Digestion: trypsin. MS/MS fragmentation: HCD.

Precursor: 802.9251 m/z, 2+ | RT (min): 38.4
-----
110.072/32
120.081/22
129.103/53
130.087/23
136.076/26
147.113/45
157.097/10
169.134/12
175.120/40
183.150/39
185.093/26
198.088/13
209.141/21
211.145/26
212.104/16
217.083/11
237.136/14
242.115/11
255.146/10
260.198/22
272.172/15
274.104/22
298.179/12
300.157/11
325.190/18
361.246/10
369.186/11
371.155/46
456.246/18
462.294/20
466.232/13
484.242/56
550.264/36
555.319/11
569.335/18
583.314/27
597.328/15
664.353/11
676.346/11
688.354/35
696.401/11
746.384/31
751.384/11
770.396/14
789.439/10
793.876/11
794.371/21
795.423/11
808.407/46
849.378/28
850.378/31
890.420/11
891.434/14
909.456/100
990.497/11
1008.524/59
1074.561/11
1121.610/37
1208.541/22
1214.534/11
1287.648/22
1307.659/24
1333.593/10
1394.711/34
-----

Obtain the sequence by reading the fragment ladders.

The neutral mass of the precursor (m/z 802.9251, 2+) is 1603.836 Da.

y series, read from the C-terminus, beginning at water plus a proton (19.018):
y1 147.113: +128.095 = K
y2 260.198: +113.085 = L/I
y3 361.246: +101.048 = T
y4 462.294: +101.048 = T
y6 664.353: +202.059 = a gap, perhaps A + M, or C + V, or D + S
y7 751.384: +87.031 = S
y8 808.407: +57.023 = G
y9 909.456: +101.049 = T
y10 1008.524: +99.068 = V
y11 1121.610: +113.086 = L/I
y ion 1394.711: +273.101 = a gap, perhaps S + W
MH+ exceeds the last y ion by 210.13, corresponding to a gap, perhaps L/I + P

b ladder from the N-terminus, baseline proton = 1.007:
b2 211.145: +210.138 = a gap, perhaps L/I + P
b3 298.179: +87.034 = S
b ion 484.242: +186.063 = a gap, perhaps W, or A + D, or E + G
b ion 597.328: +113.086 = L/I
b ion 696.401: +99.073 = V

So far the sequence reads [210.138 Da]S[186.063 Da]LVTGS[202.059 Da]TTLK, with masses in place of the unread parts. L = Leu or Ile.

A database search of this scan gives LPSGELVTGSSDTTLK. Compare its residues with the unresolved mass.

210.138 = LP (calculated 210.137)
186.063 = GE (calculated 186.064)
202.059 = SD (calculated 202.059)
The peptide's calculated mass is 1603.830 Da.

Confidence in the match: firm
Fragment assignments: 129.103 (y1-H2O+) | 130.087 (y1-NH3+) | 147.113 (y1+) | 157.097 (PS-CO internal) | 183.150 (a2+) | 185.093 (PS internal) | 211.145 (b2+) | 217.083 (DT internal) | 242.115 (PSG internal) | 260.198 (y2+) | 274.104 (SGE internal) | 298.179 (b3+) | 300.157 (GEL internal) | 361.246 (y3+) | 371.155 (PSGE internal) | 456.246 (a5+) | 462.294 (y4+) | 466.232 (b5-H2O+) | 484.242 (b5+) | 569.335 (a6+) | 583.314 (PSGELV internal) | 597.328 (b6+) | 664.353 (y6+) | 696.401 (b7+) | 746.384 (y15++) | 751.384 (y7+) | 808.407 (y8+) | 909.456 (y9+) | 1008.524 (y10+) | 1121.610 (y11+) | 1394.711 (y14+)